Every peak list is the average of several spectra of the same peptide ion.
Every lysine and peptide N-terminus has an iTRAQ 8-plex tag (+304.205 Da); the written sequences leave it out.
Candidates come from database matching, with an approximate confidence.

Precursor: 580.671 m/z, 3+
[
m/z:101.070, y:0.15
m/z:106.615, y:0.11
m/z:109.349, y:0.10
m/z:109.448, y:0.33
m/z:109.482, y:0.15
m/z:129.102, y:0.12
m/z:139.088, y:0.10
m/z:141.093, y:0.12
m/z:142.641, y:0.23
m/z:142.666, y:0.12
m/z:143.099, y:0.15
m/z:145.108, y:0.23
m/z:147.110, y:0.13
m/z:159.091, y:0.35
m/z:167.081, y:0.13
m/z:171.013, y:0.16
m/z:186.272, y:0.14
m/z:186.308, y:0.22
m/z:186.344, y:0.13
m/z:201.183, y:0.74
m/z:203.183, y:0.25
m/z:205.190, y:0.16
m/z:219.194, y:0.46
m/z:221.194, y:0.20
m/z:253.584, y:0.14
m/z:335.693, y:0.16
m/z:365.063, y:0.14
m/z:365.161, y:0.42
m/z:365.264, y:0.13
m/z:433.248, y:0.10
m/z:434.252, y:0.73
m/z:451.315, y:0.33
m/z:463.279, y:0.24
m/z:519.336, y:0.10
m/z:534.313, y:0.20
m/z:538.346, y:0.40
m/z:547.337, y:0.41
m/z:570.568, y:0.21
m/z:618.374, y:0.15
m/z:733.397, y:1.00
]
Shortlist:
1. EIADVQEISK | 99%
Intensity explained: 33%
Organism: Arabidopsis thaliana
Stretches of unproven order: V5-I8
Peaks accounted for:
immonium Q	101.070
b1	434.252
y1	451.315
a2	519.336
y2	538.346
b2	547.337
b3	618.374
b4	733.397

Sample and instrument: The sample was prepared from Arabidopsis thaliana. Dissociation method: HCD.